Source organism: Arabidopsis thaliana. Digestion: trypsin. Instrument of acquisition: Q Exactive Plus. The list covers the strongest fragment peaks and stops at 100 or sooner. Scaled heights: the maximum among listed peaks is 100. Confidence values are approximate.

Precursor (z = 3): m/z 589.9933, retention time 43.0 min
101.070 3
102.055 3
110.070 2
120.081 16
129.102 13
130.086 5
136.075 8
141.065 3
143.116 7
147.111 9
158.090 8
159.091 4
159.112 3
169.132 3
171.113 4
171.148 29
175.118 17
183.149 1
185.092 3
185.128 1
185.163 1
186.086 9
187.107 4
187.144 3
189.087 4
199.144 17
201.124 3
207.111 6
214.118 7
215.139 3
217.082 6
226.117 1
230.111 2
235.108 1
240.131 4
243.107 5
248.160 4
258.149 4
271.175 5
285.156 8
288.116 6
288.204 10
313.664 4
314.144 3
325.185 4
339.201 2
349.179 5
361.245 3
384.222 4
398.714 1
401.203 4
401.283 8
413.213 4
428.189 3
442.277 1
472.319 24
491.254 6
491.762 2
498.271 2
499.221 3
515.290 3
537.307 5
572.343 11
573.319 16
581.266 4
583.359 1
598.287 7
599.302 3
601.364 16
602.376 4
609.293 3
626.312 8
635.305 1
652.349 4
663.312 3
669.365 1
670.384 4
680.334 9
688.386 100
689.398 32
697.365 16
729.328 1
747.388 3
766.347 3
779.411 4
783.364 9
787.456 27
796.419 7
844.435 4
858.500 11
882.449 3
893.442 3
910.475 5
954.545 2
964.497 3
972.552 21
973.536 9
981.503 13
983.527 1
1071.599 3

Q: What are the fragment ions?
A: 101.070 = imm(Q), 102.055 = imm(E), 143.116 = int. AV-CO, 158.090 = y1-NH3, 159.112 = int. VS-CO, 171.113 = int. AV, 171.148 = a2, 175.118 = y1, 185.128 = int. AI, 186.086 = int. GQ, 187.107 = int. VS, 189.087 = int. SE-CO, 199.144 = b2, 214.118 = int. VN, 217.082 = int. SE, 243.107 = int. QN, 271.175 = y2-NH3, 285.156 = int. VGQ, 288.116 = int. SEA, 288.204 = y2, 314.144 = int. NQA, 384.222 = b4, 401.203 = int. SEAI, 401.283 = y3, 413.213 = int. NQAV, 428.189 = int. GQNQ, 472.319 = y4, 498.271 = b5, 583.359 = y5-H2O, 601.364 = y5, 609.293 = b6-NH3, 626.312 = b6, 669.365 = a7, 670.384 = y6-H2O, 680.334 = b7-NH3, 688.386 = y6, 697.365 = b7, 779.411 = b8-NH3, 787.456 = y7, 796.419 = b8, 858.500 = y8, 893.442 = b9-NH3, 910.475 = b9, 954.545 = y9-H2O, 964.497 = b10-NH3, 972.552 = y9, 981.503 = b10, 1071.599 = y10

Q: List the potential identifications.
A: VVGQNQAVNAVSEAILR - near certain

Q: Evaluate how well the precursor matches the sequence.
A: m/z calculated: 589.9952. Resulting error: -3.3 ppm.

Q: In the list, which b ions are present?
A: b2, b4, b5, b6, b7, b8, b9 and b10.

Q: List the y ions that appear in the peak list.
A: y1, y2, y3, y4, y5, y6, y7, y8, y9 and y10.

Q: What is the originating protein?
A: Chaperone protein ClpB1 (CLPB1, P42730), residues 571 to 587; number of other genes with the same peptide: 1.